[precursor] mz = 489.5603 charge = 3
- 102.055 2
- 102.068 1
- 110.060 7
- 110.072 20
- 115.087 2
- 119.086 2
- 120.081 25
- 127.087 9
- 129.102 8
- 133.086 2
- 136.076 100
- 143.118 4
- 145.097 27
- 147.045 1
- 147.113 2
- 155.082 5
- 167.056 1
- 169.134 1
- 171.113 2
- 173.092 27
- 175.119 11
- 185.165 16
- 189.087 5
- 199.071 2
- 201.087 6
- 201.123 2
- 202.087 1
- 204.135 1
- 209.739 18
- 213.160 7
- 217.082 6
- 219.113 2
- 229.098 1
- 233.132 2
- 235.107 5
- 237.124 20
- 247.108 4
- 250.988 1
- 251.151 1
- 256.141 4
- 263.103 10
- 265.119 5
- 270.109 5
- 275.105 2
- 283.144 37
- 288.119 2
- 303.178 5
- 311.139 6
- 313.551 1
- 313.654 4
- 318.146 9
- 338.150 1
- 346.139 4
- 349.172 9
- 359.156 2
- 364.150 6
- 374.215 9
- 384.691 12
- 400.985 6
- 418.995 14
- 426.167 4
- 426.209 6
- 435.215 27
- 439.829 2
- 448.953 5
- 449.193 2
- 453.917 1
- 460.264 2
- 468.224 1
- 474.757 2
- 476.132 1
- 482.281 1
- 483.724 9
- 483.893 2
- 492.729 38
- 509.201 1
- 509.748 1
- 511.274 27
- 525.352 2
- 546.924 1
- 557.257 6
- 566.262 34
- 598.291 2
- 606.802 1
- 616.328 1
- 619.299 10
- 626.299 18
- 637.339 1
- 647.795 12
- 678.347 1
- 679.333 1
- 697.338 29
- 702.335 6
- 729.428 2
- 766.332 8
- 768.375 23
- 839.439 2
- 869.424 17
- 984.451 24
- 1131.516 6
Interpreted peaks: {"y1": 175.119, "y2": 303.178, "y3": 374.215, "y4": 511.274, "y4²⁺": 256.141, "y5": 626.299, "y5²⁺": 313.654, "y6": 697.338, "y6²⁺": 349.172, "y7": 768.375, "y7²⁺": 384.691, "y8": 869.424, "y8²⁺": 435.215, "y9": 984.451, "y9²⁺": 492.729, "y10": 1131.516, "y10²⁺": 566.262, "y11²⁺": 647.795, "b2": 173.092, "y6-H2O": 679.333, "y8-H2O²⁺": 426.209, "y9-H2O²⁺": 483.724, "y10-H2O²⁺": 557.257, "b2-H2O": 155.082, "b3-H2O": 318.146, "a2": 145.097, "internal DT-CO": 189.087, "internal DT-H2O": 199.071, "internal DT": 217.082, "internal FD-CO": 235.107, "internal TY-CO": 237.124, "internal TY-H2O": 247.108, "internal FD": 263.103, "internal TY": 265.119, "internal DTA-H2O": 270.109, "internal YF-CO": 283.144, "internal DTA": 288.119, "internal YF": 311.139, "internal FDT-H2O": 346.139, "internal DTAA": 359.156, "internal FDT": 364.150, "internal YFD": 426.167, "imm H": 110.072, "imm F": 120.081, "imm Y": 136.076}
Best match: ATYFDTAADHAQR
Confidence: very strong, 99%
Modifications: none; Matched intensity: 78%; Cleavages seen: 11 of 12; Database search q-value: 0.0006; Species: Cupriavidus necator; Neutral mass: 1465.659 Da; Peptide ends: one end was not made by the enzyme; Stretches of unproven order: A1-T2

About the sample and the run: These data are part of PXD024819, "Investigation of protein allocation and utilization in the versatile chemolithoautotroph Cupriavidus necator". Source species: Cupriavidus necator H16. Conditions of this sample: strain: H16 (DSM 428); genome: GCA_000009285.2; material: whole cells; setting: chemostat steady state; medium: minimal medium, ammonium limitation (fructose carbon source); dilution rate: 0.20 per hour. The digestion used trypsin. The instrument in this experiment was Q Exactive HF; ions were fragmented by HCD.